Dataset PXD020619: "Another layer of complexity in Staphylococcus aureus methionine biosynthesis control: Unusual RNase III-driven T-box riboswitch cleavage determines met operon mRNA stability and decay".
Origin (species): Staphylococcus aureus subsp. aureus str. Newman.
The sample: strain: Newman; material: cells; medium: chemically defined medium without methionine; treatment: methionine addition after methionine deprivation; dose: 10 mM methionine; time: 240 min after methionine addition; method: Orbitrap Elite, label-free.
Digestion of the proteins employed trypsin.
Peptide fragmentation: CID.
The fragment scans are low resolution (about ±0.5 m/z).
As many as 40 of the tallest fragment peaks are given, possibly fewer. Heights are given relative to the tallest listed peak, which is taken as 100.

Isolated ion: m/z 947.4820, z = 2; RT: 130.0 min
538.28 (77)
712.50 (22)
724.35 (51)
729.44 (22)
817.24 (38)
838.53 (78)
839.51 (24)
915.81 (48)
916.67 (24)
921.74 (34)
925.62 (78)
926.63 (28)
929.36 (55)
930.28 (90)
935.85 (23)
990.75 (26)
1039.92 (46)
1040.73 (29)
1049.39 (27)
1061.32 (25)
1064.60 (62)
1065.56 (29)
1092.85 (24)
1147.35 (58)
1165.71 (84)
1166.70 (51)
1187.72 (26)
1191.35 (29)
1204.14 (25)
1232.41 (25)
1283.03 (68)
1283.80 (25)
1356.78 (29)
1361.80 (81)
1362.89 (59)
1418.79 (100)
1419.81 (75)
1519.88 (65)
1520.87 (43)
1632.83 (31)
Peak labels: y4 at 538.28, y5 at 724.35, y6 at 838.53, y8 at 1064.60, y9 at 1165.71, y11 at 1361.80, y12 at 1418.79, y13 at 1519.88, y14 at 1632.83, y14^2 at 817.24, b7 at 729.44, b12 at 1356.78, y6+i at 839.51, y8+i at 1065.56, y9+i at 1166.70, y11+i at 1362.89, y12+i at 1419.81, y13+i at 1520.87
Suggested sequence: [+57.0215]-GM[+15.9949]LTGPVTILNWSFER - moderate, 75%; else something unlisted - very low, 25%
Measured neutral mass: 1892.949 Da